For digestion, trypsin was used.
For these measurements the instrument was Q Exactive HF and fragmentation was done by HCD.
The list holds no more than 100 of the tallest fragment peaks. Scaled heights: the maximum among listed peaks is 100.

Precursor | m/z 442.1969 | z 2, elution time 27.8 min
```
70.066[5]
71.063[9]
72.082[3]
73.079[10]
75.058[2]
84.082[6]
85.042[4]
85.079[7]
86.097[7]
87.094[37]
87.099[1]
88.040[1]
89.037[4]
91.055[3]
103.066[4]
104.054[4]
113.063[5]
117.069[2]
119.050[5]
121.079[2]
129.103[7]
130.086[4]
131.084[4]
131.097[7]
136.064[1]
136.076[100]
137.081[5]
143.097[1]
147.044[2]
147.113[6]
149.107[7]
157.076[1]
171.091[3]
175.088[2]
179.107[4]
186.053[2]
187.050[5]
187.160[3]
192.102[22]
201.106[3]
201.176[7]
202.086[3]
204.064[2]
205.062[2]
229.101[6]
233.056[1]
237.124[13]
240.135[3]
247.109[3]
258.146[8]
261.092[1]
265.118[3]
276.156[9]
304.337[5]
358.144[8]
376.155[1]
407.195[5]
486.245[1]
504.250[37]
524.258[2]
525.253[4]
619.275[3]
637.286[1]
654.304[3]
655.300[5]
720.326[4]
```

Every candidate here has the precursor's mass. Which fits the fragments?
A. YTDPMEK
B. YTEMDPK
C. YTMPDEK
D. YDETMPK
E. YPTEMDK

Choice A, YTDPMEK. Matched b and y ions stand at 7 for A, 4 for B, 5 for C, 2 for D and 2 for E.

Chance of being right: 99%
Peak assignments:
immonium P	70.066
immonium K-NH3	84.082
immonium D	88.040
immonium M	104.054
y1-H2O+	129.103
y1-NH3+	130.086
immonium Y	136.076
immonium Y M+1	137.081
y1+	147.113
internal PM-CO	201.106
internal PM	229.101
a2+	237.124
b2-H2O+	247.109
y2-H2O+	258.146
internal ME	261.092
b2+	265.118
y2+	276.156
internal PME	358.144
y3+	407.195
y4-H2O+	486.245
y4+	504.250
y5+	619.275
y6+	720.326